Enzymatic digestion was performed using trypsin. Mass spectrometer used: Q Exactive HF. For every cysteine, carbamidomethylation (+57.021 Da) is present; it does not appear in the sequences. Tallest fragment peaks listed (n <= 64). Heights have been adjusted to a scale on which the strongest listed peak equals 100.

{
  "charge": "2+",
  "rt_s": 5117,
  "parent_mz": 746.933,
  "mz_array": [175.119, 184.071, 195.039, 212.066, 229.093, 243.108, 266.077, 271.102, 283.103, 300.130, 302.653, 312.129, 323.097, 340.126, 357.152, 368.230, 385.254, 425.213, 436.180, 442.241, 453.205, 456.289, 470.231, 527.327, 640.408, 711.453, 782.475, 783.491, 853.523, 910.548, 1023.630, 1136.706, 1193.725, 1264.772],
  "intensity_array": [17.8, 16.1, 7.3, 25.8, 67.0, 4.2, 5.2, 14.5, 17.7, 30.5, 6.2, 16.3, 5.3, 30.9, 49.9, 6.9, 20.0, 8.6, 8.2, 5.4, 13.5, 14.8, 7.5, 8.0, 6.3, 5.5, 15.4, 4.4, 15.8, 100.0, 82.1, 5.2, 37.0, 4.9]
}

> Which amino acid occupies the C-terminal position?
R, arginine.

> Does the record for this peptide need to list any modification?
No, there is none to report.

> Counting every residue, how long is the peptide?
Peptide length = 16 residues.

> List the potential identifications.
1. NNAGIIGAAALAAPIR | 99%

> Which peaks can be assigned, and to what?
175.119 -> y1 | 212.066 -> b2-NH3 | 229.093 -> b2 | 243.108 -> int NAG | 283.103 -> b3-NH3 | 300.130 -> b3 | 340.126 -> b4-NH3 | 357.152 -> b4 | 368.230 -> y3-NH3 | 385.254 -> y3 | 442.241 -> a5 | 453.205 -> b5-NH3 | 456.289 -> y4 | 470.231 -> b5 | 527.327 -> y5 | 640.408 -> y6 | 711.453 -> y7 | 782.475 -> y8 | 853.523 -> y9 | 910.548 -> y10 | 1023.630 -> y11 | 1136.706 -> y12 | 1193.725 -> y13 | 1264.772 -> y14

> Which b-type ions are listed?
b2, b3, b4 and b5.

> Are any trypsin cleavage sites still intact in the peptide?
The peptide contains none.

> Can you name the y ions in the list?
y1, y3, y4, y5, y6, y7, y8, y9, y10, y11, y12, y13 and y14.